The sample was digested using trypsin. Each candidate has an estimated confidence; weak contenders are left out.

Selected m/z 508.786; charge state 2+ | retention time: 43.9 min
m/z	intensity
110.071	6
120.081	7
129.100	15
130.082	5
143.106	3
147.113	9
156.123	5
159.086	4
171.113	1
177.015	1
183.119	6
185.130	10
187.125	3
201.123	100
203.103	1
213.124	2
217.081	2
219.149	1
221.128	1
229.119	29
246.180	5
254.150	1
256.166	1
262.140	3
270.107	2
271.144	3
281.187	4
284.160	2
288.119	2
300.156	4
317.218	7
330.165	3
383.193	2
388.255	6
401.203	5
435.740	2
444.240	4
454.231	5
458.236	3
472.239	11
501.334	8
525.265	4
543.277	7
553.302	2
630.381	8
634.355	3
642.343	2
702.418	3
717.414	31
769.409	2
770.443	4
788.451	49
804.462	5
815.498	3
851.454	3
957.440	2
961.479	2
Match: DLASELAAVK
How sure: 99%
Elemental formula: C44H77N11O16
Calculated mass: 1015.5550 Da
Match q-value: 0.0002
Observed mass: 1015.557 Da
Order not shown by the fragments: D1-L2, E5-L6
Peak identities: 147.113 (y1+) | 171.113 (int. AV) | 185.130 (int. LA) | 201.123 (a2+) | 217.081 (int. SE) | 229.119 (b2+) | 246.180 (y2+) | 256.166 (int. LAA) | 270.107 (int. ASE-H2O) | 288.119 (int. ASE) | 300.156 (b3+) | 317.218 (y3+) | 330.165 (int. SEL) | 388.255 (y4+) | 401.203 (int. LASE) | 630.381 (y6+) | 717.414 (y7+) | 770.443 (y8-H2O+) | 788.451 (y8+)